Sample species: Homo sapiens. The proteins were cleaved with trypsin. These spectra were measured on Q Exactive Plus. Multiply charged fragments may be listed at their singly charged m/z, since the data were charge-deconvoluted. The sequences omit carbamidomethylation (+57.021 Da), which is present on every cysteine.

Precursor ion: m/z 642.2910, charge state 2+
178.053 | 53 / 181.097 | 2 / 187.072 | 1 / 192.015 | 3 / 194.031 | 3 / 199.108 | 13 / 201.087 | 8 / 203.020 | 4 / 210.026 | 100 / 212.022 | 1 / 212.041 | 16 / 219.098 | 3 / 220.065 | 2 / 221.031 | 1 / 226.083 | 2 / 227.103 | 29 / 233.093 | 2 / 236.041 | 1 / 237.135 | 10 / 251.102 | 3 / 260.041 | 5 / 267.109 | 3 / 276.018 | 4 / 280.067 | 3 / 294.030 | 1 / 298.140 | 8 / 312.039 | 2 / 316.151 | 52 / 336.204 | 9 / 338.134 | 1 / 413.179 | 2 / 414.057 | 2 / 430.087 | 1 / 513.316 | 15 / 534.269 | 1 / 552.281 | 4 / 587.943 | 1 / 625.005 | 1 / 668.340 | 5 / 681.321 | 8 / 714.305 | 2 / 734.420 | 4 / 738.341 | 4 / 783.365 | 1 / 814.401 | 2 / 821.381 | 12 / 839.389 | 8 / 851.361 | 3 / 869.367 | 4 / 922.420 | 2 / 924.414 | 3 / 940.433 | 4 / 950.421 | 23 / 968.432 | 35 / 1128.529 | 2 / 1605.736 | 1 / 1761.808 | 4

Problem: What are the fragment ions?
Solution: 219.098 -> y2+ | 316.151 -> y3+ | 237.135 -> b2+ | 336.204 -> b3+ | 552.281 -> b5+ | 681.321 -> b6+ | 738.341 -> b7+ | 839.389 -> b8+ | 968.432 -> b9+ | 201.087 -> y2-H2O+ | 298.140 -> y3-H2O+ | 534.269 -> b5-H2O+ | 821.381 -> b8-H2O+ | 950.421 -> b9-H2O+ | 940.433 -> a9+

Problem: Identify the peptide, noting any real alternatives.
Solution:
- VHVSEEGTEPEA - confident, 99%

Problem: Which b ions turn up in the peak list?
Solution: b2, b3, b5, b6, b7, b8 and b9.

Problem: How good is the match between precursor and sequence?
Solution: That is an error of -0.2 ppm, since the calculated m/z is 642.2911.